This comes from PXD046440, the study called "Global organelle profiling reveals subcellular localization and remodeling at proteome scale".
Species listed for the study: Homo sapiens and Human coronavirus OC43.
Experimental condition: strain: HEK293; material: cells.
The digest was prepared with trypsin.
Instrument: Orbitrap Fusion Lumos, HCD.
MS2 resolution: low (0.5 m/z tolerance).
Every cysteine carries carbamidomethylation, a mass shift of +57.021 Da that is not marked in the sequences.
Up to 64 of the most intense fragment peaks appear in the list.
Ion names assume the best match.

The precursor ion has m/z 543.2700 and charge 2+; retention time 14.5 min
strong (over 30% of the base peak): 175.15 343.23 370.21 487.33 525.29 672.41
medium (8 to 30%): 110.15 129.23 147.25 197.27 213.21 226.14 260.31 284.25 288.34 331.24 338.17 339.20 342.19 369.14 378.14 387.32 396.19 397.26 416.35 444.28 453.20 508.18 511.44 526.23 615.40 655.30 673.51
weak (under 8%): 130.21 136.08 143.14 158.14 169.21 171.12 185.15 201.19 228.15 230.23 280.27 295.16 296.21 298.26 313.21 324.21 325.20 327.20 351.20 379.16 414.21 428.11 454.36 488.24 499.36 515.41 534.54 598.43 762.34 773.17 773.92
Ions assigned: 175.15 (y1) | 672.41 (y6) | 487.33 (y4) | 387.32 (y7(2+)) | 416.35 (y3) | 615.40 (y5) | 396.19 (b4-18) | 288.34 (y2) | 226.14 (b2) | 673.51 (y6+i) | 453.20 (b5-18) | 488.24 (y4+i) | 313.21 (b3) | 414.21 (b4) | 158.14 (y1-17) | 295.16 (b3-18) | 598.43 (y5-17)
ID: [Gln->pyro-Glu]-QNSTGQAQIR (confidence 0.99)
Modified residues: cyclisation to pyroglutamate on the N-terminus; Theoretical neutral mass: 1084.5261 Da; Precursor mass error: -0.6 ppm; Share of listed intensity explained: 37%; Backbone bonds with an ion: 8 of 9; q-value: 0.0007; Protein match: Ras GTPase-activating protein nGAP (RASAL2, Q9UJF2); Taxon: Homo sapiens; Precursor neutral mass: 1084.525 Da